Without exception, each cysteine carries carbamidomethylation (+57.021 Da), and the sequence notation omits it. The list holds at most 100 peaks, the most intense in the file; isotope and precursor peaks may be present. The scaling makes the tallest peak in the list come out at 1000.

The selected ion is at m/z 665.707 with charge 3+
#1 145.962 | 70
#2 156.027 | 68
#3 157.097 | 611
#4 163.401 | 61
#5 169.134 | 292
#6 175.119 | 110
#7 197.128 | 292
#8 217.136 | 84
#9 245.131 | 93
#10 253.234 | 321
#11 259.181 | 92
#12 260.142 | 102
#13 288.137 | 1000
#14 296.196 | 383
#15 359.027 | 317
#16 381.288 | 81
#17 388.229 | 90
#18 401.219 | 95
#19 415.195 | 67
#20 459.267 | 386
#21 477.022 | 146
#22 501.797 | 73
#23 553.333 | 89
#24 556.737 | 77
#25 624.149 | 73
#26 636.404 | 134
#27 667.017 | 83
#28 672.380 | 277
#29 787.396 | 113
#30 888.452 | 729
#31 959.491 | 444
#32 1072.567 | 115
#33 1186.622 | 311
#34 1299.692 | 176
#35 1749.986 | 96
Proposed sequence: (carb)-LMLPVVLNLATDNVANVR [0.85]
PTMs: carbamylation on the N-terminus
Elemental formula: C87H151N25O26S
Calculated mass: 1994.0983 Da
Explained intensity: 77%
Cleavages seen: 13 of 17
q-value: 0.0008
Organism: Nematostella vectensis
Precursor neutral mass: 1994.099 Da
Residues whose order the peaks leave open: P4-V6, N13-V14, N16-V17
Annotation:
175.119	y1
388.229	y3
459.267	y4
672.380	y6
787.396	y7
888.452	y8
959.491	y9
1072.567	y10
1186.622	y11
1299.692	y12
157.097	b1
288.137	b2
401.219	b3
260.142	a2
169.134	internal-PV-CO
197.128	internal-PV
217.136	internal-ML-CO
245.131	internal-ML
296.196	internal-PVV
636.404	internal-PVVLNL

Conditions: The specimen is from Nematostella vectensis. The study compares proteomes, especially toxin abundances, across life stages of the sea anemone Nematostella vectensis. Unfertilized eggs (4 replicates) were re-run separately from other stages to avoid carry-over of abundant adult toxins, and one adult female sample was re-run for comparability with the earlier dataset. The protease here was trypsin. The instrument in this experiment was Q Exactive. The software merged each recognised isotope cluster into one peak at charge 1.